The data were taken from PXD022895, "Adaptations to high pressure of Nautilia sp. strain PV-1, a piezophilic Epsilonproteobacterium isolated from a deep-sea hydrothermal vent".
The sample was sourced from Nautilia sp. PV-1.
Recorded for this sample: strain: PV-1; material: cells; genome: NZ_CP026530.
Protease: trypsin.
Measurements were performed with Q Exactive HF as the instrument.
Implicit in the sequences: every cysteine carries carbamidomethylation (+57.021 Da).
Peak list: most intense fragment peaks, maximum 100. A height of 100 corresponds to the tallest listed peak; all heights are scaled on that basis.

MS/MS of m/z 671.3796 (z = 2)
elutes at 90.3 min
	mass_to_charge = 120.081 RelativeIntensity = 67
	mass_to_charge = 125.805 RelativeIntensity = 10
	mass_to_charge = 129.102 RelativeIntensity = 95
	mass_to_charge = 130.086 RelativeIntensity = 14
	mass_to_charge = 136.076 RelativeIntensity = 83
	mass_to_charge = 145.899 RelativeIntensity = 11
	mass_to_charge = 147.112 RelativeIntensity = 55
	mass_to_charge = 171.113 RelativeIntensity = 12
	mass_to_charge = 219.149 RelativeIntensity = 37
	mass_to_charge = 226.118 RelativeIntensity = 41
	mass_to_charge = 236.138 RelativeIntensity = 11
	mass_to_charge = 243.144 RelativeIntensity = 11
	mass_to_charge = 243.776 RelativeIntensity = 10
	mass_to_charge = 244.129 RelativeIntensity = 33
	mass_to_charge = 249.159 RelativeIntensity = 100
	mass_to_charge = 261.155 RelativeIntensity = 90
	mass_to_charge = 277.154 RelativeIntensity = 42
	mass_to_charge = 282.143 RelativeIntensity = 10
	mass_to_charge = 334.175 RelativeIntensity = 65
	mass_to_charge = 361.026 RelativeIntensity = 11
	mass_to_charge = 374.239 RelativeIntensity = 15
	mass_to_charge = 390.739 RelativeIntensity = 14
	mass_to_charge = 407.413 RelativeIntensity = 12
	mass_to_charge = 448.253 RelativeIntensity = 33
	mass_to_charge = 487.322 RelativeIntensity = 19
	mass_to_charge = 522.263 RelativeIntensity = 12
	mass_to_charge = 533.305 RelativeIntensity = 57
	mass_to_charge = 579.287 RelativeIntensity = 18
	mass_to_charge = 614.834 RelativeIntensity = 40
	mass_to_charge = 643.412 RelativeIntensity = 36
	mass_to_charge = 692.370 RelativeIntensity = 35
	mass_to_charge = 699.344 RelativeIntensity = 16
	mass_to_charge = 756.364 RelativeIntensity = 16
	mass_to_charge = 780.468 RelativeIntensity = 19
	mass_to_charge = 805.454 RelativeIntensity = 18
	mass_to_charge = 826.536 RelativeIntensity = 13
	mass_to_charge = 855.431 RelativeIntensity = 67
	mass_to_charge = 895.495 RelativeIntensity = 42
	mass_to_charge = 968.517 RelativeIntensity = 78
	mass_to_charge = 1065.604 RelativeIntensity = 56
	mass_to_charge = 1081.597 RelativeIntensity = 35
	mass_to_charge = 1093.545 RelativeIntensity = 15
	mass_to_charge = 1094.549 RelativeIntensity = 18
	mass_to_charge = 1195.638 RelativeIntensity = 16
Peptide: LYGIDHGVLINK
Confidence in the match: 99%
Alternatives: none found
Mods: none
Calculated monoisotopic mass: 1340.7452 Da
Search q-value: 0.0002
Protein: Serine protease (NAMH_0044, B9L778)
Position in protein: 291-302
Annotation:
y1-18 129.102
y1-17 130.086
imm Y 136.076
y1 147.112
int. GI 171.113
y2-18 243.144
y2-17 244.129
a2 249.159
y2 261.155
b2 277.154
b3 334.175
y3 374.239
y7^2 390.739
y8^2 448.253
y4 487.322
y10^2 533.305
y11^2 614.834
y6 643.412
b6 699.344
b7 756.364
y7 780.468
b8 855.431
y8 895.495
b9 968.517
y10 1065.604
b10 1081.597
b11 1195.638